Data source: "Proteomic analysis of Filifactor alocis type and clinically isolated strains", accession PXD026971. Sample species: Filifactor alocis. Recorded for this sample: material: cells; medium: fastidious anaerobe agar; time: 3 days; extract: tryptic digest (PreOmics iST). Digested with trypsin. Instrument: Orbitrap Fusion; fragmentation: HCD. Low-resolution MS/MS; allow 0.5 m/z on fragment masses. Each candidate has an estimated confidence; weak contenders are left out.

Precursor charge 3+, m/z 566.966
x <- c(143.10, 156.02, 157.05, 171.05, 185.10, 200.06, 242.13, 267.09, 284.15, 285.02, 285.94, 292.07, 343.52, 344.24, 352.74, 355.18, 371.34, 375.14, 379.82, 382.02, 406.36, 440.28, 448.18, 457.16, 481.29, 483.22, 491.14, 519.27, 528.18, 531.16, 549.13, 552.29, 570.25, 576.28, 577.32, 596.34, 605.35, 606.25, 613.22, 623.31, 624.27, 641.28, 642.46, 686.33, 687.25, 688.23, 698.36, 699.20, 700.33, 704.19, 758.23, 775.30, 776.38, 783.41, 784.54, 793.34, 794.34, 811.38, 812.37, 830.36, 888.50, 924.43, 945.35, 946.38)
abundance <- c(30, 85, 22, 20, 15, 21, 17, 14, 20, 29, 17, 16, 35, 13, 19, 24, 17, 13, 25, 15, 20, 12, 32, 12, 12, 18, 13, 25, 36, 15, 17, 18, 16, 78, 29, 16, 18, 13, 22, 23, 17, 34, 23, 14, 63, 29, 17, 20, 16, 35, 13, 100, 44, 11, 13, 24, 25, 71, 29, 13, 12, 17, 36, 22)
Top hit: IGIASQALGIAQGAYEH
Estimated probability: 0.99
Mods: none | Matched intensity: 62% | Backbone bonds with an ion: 15 of 16 | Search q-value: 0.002 | Species: Filifactor alocis | Stretches of unproven order: S5-Q6
Peak identities: y(1) = 156.02, y(2) = 285.02, y(3) = 448.18, y(4) = 519.27, y(5) = 576.28, y(6) = 704.19, y(6)^2+ = 352.74, y(7) = 775.30, y(8) = 888.50, y(9) = 945.35, y(16)^2+ = 793.34, b(2) = 171.05, b(3) = 284.15, b(4) = 355.18, b(6) = 570.25, b(7) = 641.28, b(9) = 811.38, b(9)^2+ = 406.36, b(10) = 924.43, y(6)-NH3 = 687.25, y(7)-NH3 = 758.23, b(6)-H2O = 552.29, b(7)-H2O = 623.31, a(2) or y(2)^2+ = 143.10, y(5) M+1 = 577.32, y(6)-NH3 M+1 = 688.23, y(7) M+1 = 776.38, b(9) M+1 = 812.37, y(9) M+1 = 946.38